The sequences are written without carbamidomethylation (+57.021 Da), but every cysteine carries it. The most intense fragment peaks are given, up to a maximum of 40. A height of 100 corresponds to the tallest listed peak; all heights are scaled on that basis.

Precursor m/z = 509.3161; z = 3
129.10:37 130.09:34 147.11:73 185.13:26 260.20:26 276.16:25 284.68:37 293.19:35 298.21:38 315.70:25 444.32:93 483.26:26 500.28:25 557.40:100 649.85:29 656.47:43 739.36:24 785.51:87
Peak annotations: 147.11 (y1 +K); 260.20 (y2 +L); 444.32 (y4 +AL); 557.40 (y5 +I); 656.47 (y6 +V); 785.51 (y7 +E); 129.10 (b2++ +KK); 500.28 (b4 +DQ); 130.09 (y1-NH3); 483.26 (b4-NH3); 185.13 (int. IA); 298.21 (int. IAL)
Putative peptide: KKDQLQEVIALLK, 0.99
Modified residues: none
Elemental formula: C69H124N18O20
Monoisotopic mass: 1524.9239 Da
Share of listed intensity explained: 78%
Cleavages seen: 8 of 12
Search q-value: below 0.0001
Protein: Nucleotide-binding protein RAM_02965 (RAM_02965, A0A9R0NR51)
Position in protein: 137-149

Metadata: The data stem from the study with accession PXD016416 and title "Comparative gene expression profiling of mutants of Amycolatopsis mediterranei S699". Sampled organism(s): Amycolatopsis mediterranei S699. Cells lysed in SDS/DTT buffer with heat-freeze cycles and bead beating, acetone/TCA precipitation, trypsin digestion (in-solution or in-gel), nanoLC C18 reversed-phase with data-dependent MS/MS on an Orbitrap. Proteins were cut into peptides with trypsin. Acquisition instrument: Q Exactive.